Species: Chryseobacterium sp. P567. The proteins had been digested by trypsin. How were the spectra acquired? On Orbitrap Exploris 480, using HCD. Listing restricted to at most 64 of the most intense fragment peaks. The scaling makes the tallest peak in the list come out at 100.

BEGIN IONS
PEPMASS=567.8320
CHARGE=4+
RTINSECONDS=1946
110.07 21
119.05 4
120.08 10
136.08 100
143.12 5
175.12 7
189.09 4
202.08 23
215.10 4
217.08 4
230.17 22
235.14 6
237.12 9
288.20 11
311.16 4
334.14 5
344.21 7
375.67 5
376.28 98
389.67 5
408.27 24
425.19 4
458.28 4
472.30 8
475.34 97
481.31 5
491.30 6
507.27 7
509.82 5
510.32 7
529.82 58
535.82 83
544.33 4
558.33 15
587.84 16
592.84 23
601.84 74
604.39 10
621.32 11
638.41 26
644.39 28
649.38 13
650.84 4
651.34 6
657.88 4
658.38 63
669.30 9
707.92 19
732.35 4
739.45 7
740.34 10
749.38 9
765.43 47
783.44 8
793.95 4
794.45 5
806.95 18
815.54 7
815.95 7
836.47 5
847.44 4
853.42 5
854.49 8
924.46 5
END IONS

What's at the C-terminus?
K = lysine.

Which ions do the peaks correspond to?
136.08 is Y immonium, 189.09 is internal-DT-CO, 215.10 is internal-VD, 217.08 is internal-DT, 230.17 is tag ion, 376.28 is y(1), 408.27 is b(3)(2+), 472.30 is b(4)(2+), 475.34 is y(2), 529.82 is b(5)(2+), 558.33 is b(6)(2+), 592.84 is b(7)-H2O(2+), 601.84 is b(7)(2+), 638.41 is y(3), 649.38 is b(8)-H2O(2+), 658.38 is b(8)(2+), 707.92 is b(9)(2+), 739.45 is y(4), 765.43 is b(10)(2+), 806.95 is b(11)-H2O(2+), 815.54 is b(3), 815.95 is b(11)(2+), 836.47 is y(5)-H2O, 854.49 is y(5)

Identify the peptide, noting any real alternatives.
[TMT6plex]-K[TMT6plex]LDQN[Deamidated]GSLVDTYVK[TMT6plex]
Reliability: 99%

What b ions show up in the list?
b3, b4, b5, b6, b7, b8, b9, b10 and b11.

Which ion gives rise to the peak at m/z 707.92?
m/z 707.92 = b(9)(2+); the first 9 residues (KLDQNGSLV), charge 2+.